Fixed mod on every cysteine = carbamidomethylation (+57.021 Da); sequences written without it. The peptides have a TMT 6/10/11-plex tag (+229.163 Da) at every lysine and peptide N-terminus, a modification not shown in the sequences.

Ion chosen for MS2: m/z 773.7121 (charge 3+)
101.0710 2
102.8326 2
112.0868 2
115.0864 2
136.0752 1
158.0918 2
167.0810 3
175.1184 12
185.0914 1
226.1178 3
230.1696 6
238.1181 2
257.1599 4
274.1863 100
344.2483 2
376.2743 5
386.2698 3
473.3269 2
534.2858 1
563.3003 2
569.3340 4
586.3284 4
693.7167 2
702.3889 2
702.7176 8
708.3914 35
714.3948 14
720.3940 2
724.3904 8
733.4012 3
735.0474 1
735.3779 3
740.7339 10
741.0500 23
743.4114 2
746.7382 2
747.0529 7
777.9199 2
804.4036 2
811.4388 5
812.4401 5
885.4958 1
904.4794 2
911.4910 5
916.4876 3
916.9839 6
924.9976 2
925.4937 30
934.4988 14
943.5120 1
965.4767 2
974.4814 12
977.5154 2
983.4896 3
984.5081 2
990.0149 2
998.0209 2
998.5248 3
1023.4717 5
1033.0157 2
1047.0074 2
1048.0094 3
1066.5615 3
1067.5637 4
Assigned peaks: 175.12 is y1 +R; 274.19 is y2 +V; 911.49 is y8; 743.41 is y13++; 386.27 is b1 +R; 1023.47 is b15++; 158.09 is y1-NH3; 257.16 is y2-NH3; 777.92 is y14-H3PO4++; 569.33 is b3-H3PO4; 974.48 is b15-H3PO4++; 741.05 is precursor-H3PO4+++; 226.12 is int. PQ; 101.07 is Q immonium; 112.09 is R-NH3 immonium; 230.17 is whole tag
Hits:
- RNS(ph)S(ph)FTAVRPQPVTDVR 75%
- RNS(ph)SFT(ph)AVRPQPVTDVR 10%
Positional isomers that this scan does not fully resolve.

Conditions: The sample originates from Danio rerio. Liver lysis in 8 M urea, trypsin digestion, TMT labelling and pooling, high-pH reverse-phase fractionation into 6 fractions, IMAC phosphopeptide enrichment; nanoLC (EASY-nLC 1000) Q Exactive Plus DDA, HCD. Sample conditions: material: liver; extract: IMAC phosphopeptide enrichment; tmt mix: wild type and elovl6 knockout livers. Protease for the digest: trypsin. The instrument was Q Exactive Plus, and the fragmentation method was HCD.